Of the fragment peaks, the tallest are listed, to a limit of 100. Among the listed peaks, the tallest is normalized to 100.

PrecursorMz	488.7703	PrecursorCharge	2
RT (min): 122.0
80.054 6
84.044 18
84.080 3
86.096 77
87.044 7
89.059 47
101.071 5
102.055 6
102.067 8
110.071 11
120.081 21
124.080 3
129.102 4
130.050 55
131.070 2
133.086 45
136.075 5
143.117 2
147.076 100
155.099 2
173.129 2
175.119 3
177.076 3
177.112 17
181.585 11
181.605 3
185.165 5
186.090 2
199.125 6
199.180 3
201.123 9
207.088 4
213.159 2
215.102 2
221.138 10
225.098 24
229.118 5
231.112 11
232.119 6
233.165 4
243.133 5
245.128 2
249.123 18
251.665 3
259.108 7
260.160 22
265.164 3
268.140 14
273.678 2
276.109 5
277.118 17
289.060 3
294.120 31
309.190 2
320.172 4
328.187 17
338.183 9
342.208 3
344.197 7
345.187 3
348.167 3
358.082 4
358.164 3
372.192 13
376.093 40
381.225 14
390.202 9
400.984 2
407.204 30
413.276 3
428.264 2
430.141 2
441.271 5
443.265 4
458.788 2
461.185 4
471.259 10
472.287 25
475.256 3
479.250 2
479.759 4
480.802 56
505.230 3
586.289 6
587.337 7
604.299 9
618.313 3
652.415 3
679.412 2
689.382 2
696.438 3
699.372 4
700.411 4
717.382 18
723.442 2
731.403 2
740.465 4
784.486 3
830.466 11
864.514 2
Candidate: EFIVDILQ
Confidence: 0.95
Mods: none | Molecular formula: C46H73N9O14 | Precursor mass error: -1.7 ppm | Cleavages seen: 5 of 7 | Protein match: Matrilin-2 (MATN2, O00339) | Position in protein: 78-85 | Neutral mass: 975.526 Da | Specificity: one end was not made by the enzyme | Order not shown by the fragments: E1-F2, V4-D5
Labelled peaks: Imm-E-H2O 84.044 | Imm-L/I 86.096 | Imm-Q 101.071 | a_1 102.055 | Imm-F 120.081 | y_1-NH3 130.050 | y_1 147.076 | y_2-NH3 243.133 | a_2 249.123 | b_2-H2O 259.108 | y_2 260.160 | b_2 277.118 | internal IVD 328.187 | b_3-H2O 372.192 | b_3 390.202 | internal IVDI 441.271 | b_4-H2O 471.259 | internal FIVD 475.256 | b_5-H2O 586.289 | y_5 587.337 | b_5 604.299 | a_6 689.382 | b_6-H2O 699.372 | b_6 717.382 | b_7 830.466

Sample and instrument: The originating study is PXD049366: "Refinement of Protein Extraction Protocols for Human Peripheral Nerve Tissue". Origin (species): Homo sapiens. Digestion of the proteins employed trypsin. Fragment spectra were generated by HCD and measured on Orbitrap Eclipse.